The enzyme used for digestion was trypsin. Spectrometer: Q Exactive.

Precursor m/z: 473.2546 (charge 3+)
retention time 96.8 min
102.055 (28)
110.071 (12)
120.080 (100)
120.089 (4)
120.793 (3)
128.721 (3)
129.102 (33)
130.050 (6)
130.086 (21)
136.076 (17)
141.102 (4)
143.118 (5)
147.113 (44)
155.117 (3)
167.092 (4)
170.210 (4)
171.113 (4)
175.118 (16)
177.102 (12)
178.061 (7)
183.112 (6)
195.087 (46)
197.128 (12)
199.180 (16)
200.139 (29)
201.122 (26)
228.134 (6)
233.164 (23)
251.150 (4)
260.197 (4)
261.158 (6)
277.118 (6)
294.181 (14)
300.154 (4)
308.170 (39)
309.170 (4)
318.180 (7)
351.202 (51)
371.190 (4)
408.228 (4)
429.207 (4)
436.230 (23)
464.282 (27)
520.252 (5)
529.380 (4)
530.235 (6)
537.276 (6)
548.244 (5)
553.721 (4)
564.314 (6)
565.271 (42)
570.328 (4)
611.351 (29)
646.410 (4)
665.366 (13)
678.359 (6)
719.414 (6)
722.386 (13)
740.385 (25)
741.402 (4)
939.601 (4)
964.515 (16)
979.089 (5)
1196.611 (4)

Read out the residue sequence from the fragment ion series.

The neutral mass calculated from the precursor m/z 473.2546 and charge 3+ is 1416.742 Da.

Here is the y series, read from the C-terminus and starting from water plus a proton (19.018):
y1 147.113: +128.095 = K
y2 294.181: +147.068 = F
y3 351.202: +57.021 = G
y4 464.282: +113.080 = L/I
y5 611.351: +147.069 = F
y6 740.385: +129.034 = E
Going from the last y ion to the whole peptide (MH+): 677.36 = a stretch of undetermined residues

b series, read from the N-terminus, beginning at a proton (1.007):
b2 195.087: +194.080 = tentatively G + H, order unknown
b3 308.170: +113.083 = L/I
b4 436.230: +128.060 = Q
b5 565.271: +129.041 = E
b6 678.359: +113.088 = L/I

Reading, N- to C-terminus: [194.080 Da]LQELEFLGFK (unresolved stretches are given as masses). I and L are not distinguished.

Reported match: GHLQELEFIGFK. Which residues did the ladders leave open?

GH accounts for the 194.080 gap (calc. 194.080).
Whole peptide: calculated 1416.740 Da, measured 1416.742.

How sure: 0.99
Labelled peaks: 120.08: immonium F; 351.20: y3; 195.09: b2; 147.11: y1; 565.27: b5; 308.17: b3; 129.10: y1-H2O; 611.35: y5; 102.06: immonium E; 464.28: y4; 740.39: y6; 436.23: b4; 233.16: FI-CO internal; 130.09: y1-NH3; 964.52: y8-H2O; 294.18: y2; 722.39: y6-H2O; 110.07: immonium H; 318.18: FIG internal; 678.36: b6; 277.12: EF internal; 537.28: a5; 261.16: FI internal; 143.12: IG-CO internal; 548.24: b5-NH3; 371.19: LQE internal; 167.09: a2; 251.15: HL internal; 171.11: IG internal